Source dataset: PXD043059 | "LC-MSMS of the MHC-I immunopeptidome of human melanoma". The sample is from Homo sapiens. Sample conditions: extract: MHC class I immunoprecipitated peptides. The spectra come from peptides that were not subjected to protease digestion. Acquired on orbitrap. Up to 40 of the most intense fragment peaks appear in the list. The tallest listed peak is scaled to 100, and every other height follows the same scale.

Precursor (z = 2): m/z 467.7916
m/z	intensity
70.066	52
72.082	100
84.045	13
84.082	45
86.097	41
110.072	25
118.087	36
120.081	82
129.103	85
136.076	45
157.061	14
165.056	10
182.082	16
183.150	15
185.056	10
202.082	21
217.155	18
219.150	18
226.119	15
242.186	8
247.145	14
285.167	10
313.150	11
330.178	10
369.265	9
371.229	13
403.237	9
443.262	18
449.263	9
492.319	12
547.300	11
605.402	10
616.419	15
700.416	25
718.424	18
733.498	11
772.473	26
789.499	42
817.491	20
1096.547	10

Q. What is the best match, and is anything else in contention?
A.
#1 SNKIKFVV: 0.99

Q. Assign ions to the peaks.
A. {"V immonium": 72.082, "K-NH3 immonium": 84.082, "L/I immonium": 86.097, "y1": 118.087, "F immonium": 120.081, "b2-NH3": 185.056, "b2": 202.082, "y2": 217.155, "internal FV-CO": 219.150, "internal KI": 242.186, "internal FV": 247.145, "b3-NH3": 313.150, "b3": 330.178, "b4": 443.262, "y4": 492.319, "y5": 605.402, "b6-H2O": 700.416, "b6": 718.424, "y6": 733.498, "a7": 789.499, "b7": 817.491}